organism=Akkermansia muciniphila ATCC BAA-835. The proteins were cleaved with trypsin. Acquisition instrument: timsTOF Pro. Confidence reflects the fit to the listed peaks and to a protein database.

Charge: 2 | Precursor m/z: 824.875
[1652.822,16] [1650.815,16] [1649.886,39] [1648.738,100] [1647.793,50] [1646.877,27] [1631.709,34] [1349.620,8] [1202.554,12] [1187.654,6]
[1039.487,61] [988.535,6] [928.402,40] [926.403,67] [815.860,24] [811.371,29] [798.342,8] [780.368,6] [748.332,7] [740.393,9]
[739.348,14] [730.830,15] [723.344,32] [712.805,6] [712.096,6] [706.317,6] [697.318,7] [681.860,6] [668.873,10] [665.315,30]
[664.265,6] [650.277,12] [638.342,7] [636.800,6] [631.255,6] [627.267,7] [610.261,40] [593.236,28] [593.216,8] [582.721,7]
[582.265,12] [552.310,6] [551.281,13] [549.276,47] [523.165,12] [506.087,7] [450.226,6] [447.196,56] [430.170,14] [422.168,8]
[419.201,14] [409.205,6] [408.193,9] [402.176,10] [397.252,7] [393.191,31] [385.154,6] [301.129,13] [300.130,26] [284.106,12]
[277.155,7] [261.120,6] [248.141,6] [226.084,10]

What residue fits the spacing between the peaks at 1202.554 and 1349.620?
The peaks are 147.066 apart, matching phenylalanine (F) with residue mass 147.068.

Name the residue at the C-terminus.
The residue is arginine (R).

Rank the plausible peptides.
GNQFYLDFDGVMSR [near certain]

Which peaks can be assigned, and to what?
277.155	internal YL
300.130	b3+
393.191	y3+
419.201	a4+
430.170	b4-NH3+
447.196	b4+
549.276	y5+
582.265	a5+
593.236	b5-NH3+
610.261	b5+
706.317	b6-NH3+
723.344	b6+
730.830	y12-NH3++
739.348	y12++
811.371	y7+
815.860	p-H2O++
926.403	y8+
1039.487	y9+
1202.554	y10+
1349.620	y11+
1648.738	p+

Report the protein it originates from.
Glycoside hydrolase family 2 sugar binding (Amuc_0290, B2UMS6), residues 257 to 270.